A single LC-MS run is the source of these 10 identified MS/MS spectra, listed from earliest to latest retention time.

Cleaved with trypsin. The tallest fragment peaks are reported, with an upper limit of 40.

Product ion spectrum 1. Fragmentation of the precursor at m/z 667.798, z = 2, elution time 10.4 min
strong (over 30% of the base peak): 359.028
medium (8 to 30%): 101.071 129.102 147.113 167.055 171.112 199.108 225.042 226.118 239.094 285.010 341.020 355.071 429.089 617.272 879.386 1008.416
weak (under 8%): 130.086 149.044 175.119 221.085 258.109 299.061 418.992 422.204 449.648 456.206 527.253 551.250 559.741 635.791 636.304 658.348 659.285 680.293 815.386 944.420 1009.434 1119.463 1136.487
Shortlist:
1. TPQEAQEEM[Oxidation]QK, probability 99%
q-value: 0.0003
Precursor neutral mass: 1333.581 Da
Fragment matches: imm(Q) at 101.071, y1-H2O+ at 129.102, y1-NH3+ at 130.086, y1+ at 147.113, a2+ at 171.112, b2+ at 199.108, y3+ at 422.204, b4+ at 456.206, b5+ at 527.253, y4+ at 551.250, y9-H2O++ at 559.741, y10++ at 617.272, parent-NH3++ at 659.285, y5+ at 680.293, y7-CH4SO+ at 815.386, y7+ at 879.386, y8+ at 1008.416, y9-NH3+ at 1119.463, y9+ at 1136.487

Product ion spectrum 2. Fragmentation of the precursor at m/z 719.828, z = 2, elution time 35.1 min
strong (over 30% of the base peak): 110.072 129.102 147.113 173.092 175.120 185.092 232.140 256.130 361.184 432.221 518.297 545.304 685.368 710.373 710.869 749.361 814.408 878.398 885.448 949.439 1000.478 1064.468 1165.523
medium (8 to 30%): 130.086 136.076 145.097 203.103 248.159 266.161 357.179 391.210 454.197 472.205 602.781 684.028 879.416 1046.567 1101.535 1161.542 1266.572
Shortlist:
1. ATTTDAEGM[Oxidation]IAEGR, probability 99%
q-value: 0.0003
Precursor neutral mass: 1437.641 Da
Fragment matches: a2+ at 145.097, b2+ at 173.092, y1+ at 175.120, int(TT-H2O) at 185.092, int(TT) at 203.103, y2+ at 232.140, b3-H2O+ at 256.130, b4-H2O+ at 357.179, y3+ at 361.184, y4+ at 432.221, b5-H2O+ at 472.205, y5+ at 545.304, y7-CH4SO+ at 685.368, y7+ at 749.361, y8-CH4SO+ at 814.408, y8+ at 878.398, y9-CH4SO+ at 885.448, y9+ at 949.439, y10+ at 1064.468, y11+ at 1165.523, y12+ at 1266.572

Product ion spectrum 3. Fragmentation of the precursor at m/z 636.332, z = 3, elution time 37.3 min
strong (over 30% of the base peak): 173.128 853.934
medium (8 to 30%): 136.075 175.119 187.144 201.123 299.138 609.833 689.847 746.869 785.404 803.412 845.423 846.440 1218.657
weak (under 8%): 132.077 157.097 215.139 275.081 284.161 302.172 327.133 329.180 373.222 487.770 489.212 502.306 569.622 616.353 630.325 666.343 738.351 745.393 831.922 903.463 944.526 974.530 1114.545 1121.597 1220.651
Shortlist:
1. TVTINC[Carbamidomethyl]PFKTENAQKR, probability 99%
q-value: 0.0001
Precursor neutral mass: 1905.974 Da
Fragment matches: a2+ at 173.128, y1+ at 175.119, int(TI-CO) at 187.144, b2+ at 201.123, int(TI) at 215.139, int(NC[Carbamidomethyl]) at 275.081, b3-H2O+ at 284.161, b3+ at 302.172, int(TIN) at 329.180, int(PFK) at 373.222, y8++ at 487.770, int(TINC[Carbamidomethyl]) at 489.212, y4+ at 502.306, y14+++ at 569.622, y10++ at 609.833, y5+ at 616.353, parent-H2O+++ at 630.325, y11++ at 689.847, y12-NH3++ at 738.351, y6+ at 745.393, y12++ at 746.869, y13++ at 803.412, y14-NH3++ at 845.423, y7+ at 846.440, y14++ at 853.934, y15++ at 903.463, y8+ at 974.530, y9+ at 1121.597, y10+ at 1218.657

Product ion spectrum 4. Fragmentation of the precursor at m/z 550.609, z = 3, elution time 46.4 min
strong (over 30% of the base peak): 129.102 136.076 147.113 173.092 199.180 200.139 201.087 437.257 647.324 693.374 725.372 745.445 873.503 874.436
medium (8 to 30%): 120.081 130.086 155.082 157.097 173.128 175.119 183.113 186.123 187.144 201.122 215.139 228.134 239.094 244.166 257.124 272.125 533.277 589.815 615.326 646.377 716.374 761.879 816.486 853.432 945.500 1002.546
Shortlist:
1. AEGVDLSTDKM[Oxidation]ALQR, probability 90%
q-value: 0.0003
Precursor neutral mass: 1648.805 Da
Fragment matches: a2+ at 173.092, y1+ at 175.119, b2+ at 201.087, int(GVD) at 272.125, y9++ at 533.277, y10++ at 589.815, y11-CH4SO++ at 615.326, y11++ at 647.324, y13-CH4SO++ at 693.374, y13-H2O++ at 716.374, y13++ at 725.372

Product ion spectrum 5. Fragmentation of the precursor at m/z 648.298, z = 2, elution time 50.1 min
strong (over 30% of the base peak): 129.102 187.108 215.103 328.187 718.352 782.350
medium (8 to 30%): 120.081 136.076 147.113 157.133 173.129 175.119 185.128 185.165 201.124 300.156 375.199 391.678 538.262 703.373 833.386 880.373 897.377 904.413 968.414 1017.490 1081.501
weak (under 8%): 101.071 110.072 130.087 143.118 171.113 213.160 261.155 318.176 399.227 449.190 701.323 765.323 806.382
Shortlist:
1. DVLADPM[Oxidation]YNNK, probability 99%
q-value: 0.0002
Precursor neutral mass: 1294.581 Da
Fragment matches: y1-H2O+ at 129.102, y1-NH3+ at 130.087, imm(Y) at 136.076, y1+ at 147.113, int(LA-CO) at 157.133, int(LA) at 185.128, int(VL-CO) at 185.165, a2+ at 187.108, int(VL) at 213.160, b2+ at 215.103, y2+ at 261.155, int(LAD) at 300.156, b3+ at 328.187, y3+ at 375.199, y6++ at 391.678, b4+ at 399.227, y7++ at 449.190, y4+ at 538.262, y6-CH4SO+ at 718.352, y6-NH3+ at 765.323, y6+ at 782.350, y7+ at 897.377, y8-CH4SO+ at 904.413, y8+ at 968.414, y9+ at 1081.501

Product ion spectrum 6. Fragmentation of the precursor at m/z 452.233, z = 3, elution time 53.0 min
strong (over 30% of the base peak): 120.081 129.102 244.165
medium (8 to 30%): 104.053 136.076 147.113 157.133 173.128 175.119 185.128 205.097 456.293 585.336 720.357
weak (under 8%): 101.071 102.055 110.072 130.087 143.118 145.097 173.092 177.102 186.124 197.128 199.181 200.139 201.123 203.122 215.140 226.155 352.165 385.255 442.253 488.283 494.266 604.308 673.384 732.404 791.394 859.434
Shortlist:
1. FGYKNEMQIPK, probability 99%
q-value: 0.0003
Precursor neutral mass: 1353.677 Da
Fragment matches: imm(Q) at 101.071, imm(E) at 102.055, imm(M) at 104.053, imm(F) at 120.081, y1-H2O+ at 129.102, y1-NH3+ at 130.087, imm(Y) at 136.076, y1+ at 147.113, a2+ at 177.102, b2+ at 205.097, y2-H2O+ at 226.155, y2+ at 244.165, y8++ at 494.266, y10++ at 604.308, y7+ at 859.434
Further peaks fit a co-eluting peptide: ATFEAPLR (2+), giving b2+ at 173.092, y1+ at 175.119, y3+ at 385.255, y4+ at 456.293, y5+ at 585.336, y6+ at 732.404

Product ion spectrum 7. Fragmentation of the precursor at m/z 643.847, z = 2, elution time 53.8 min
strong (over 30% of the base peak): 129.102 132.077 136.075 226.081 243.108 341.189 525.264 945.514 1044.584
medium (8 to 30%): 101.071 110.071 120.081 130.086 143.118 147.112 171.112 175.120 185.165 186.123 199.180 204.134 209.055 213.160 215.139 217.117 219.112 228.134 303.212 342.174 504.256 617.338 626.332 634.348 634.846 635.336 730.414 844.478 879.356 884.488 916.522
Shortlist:
1. NQVTNLLYHGK, probability 99%
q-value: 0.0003
Precursor neutral mass: 1285.679 Da
Fragment matches: imm(Q) at 101.071, imm(H) at 110.071, y1-H2O+ at 129.102, y1-NH3+ at 130.086, imm(Y) at 136.075, y1+ at 147.112, y2-H2O+ at 186.123, y2+ at 204.134, b2-NH3+ at 226.081, int(QV) at 228.134, b2+ at 243.108, y3+ at 341.189, b3+ at 342.174, y4+ at 504.256, y5+ at 617.338, parent-H2O++ at 634.846, parent-NH3++ at 635.336, y6+ at 730.414, y7+ at 844.478, y8+ at 945.514, y9+ at 1044.584

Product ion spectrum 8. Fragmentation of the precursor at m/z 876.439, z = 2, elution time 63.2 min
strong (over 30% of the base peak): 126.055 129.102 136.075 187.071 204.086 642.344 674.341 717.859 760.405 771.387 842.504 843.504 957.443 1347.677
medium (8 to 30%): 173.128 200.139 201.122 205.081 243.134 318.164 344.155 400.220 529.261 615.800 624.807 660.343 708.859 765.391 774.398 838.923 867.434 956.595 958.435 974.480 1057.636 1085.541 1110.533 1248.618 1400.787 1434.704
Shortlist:
1. KAAEEIEADKYVSIEG, probability 99%
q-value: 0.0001
Precursor neutral mass: 1750.863 Da
Fragment matches: imm(Y) at 136.075, int(SI-CO) at 173.128, y2-H2O+ at 187.071, b2+ at 200.139, int(SI) at 201.122, y2+ at 205.081, int(EI) at 243.134, y3+ at 318.164, b4+ at 400.220, b5+ at 529.261, b11-H2O++ at 615.800, b11++ at 624.807, b6+ at 642.344, b12++ at 674.341, b13-H2O++ at 708.859, b13++ at 717.859, b14-H2O++ at 765.391, b7+ at 771.387, b14++ at 774.398, b15++ at 838.923, parent-H2O++ at 867.434, b9+ at 957.443, b10+ at 1085.541, y10+ at 1110.533, b11+ at 1248.618, b12+ at 1347.677, b13+ at 1434.704

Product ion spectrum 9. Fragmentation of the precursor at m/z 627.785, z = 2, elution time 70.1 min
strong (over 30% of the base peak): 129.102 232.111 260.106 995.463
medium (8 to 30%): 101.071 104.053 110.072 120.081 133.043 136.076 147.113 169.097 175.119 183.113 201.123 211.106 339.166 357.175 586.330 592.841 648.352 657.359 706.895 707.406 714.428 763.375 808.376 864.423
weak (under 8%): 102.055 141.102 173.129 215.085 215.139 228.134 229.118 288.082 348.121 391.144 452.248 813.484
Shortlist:
1. C[Carbamidomethyl]VMTDSLC[Carbamidomethyl]IR, probability 99%
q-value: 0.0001
Precursor neutral mass: 1253.555 Da
Fragment matches: imm(M) at 104.053, a1+ at 133.043, int(SL-CO) at 173.129, y1+ at 175.119, int(SL-H2O) at 183.113, int(SL) at 201.123, a2+ at 232.111, b2+ at 260.106, int(MTD) at 348.121, b3+ at 391.144, y5+ at 648.352, y6+ at 763.375, y7+ at 864.423, y8+ at 995.463

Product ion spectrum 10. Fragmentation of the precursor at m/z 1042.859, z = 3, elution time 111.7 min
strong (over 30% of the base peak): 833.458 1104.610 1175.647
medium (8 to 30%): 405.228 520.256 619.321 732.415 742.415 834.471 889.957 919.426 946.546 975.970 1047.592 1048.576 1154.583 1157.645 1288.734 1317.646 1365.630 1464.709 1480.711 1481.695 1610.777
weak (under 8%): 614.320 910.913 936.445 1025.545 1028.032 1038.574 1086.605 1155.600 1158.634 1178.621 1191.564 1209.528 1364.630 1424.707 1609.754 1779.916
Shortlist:
1. AVGESVAKPWEYYENNIAGTLTLVDVMR picked at isotope +1, probability 90%
Precursor neutral mass: 3125.555 Da (M+1 peak)
Fragment matches: y3+ at 405.228, y4+ at 520.256, b7+ at 614.320, y5+ at 619.321, y6+ at 732.415, b8+ at 742.415, y7+ at 833.458, b16-NH3++ at 910.913, b16++ at 919.426, y8+ at 946.546, b17++ at 975.970, b10+ at 1025.545, y9+ at 1047.592, y10-H2O+ at 1086.605, y10+ at 1104.610, b11+ at 1154.583, y11-H2O+ at 1157.645, y11-NH3+ at 1158.634, y11+ at 1175.647, y12+ at 1288.734, b12+ at 1317.646, b13+ at 1480.711, b14+ at 1609.754